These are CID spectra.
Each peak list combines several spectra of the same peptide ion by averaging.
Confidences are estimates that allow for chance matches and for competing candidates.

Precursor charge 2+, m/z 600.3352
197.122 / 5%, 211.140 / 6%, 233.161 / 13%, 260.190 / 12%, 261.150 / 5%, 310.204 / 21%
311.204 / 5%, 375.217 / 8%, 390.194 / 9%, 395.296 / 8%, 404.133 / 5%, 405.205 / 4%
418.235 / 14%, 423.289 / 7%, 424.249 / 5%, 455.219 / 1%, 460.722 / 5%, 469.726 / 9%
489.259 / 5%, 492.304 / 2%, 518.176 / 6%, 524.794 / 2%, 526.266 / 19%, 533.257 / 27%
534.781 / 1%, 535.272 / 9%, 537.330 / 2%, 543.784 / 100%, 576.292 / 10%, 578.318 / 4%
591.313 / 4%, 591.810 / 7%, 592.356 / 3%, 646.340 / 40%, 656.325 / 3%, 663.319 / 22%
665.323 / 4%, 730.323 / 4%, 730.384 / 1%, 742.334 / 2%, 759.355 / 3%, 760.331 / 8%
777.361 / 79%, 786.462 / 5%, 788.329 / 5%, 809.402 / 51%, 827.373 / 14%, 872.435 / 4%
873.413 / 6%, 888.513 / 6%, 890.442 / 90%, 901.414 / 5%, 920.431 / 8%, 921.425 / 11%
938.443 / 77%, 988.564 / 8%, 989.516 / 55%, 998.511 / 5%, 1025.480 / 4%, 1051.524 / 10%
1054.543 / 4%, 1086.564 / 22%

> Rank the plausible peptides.
LPVINSSNDLK (secure)

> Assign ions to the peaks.
197.122: internal PV | 211.140: b2 | 260.190: y2 | 310.204: b3 | 311.204: b3 iso1 | 375.217: y3 | 395.296: a4 | 404.133: internal SSND | 423.289: b4 | 424.249: internal PVIN | 489.259: y4 | 534.781: y10-H2O++ | 535.272: y10-NH3++ | 537.330: b5 | 543.784: y10++ | 576.292: y5 | 591.810: precursor-NH3++ | 663.319: y6 | 759.355: y7-H2O | 760.331: y7-NH3 | 777.361: y7 | 872.435: y8-H2O | 873.413: y8-NH3 | 890.442: y8 | 989.516: y9 | 1086.564: y10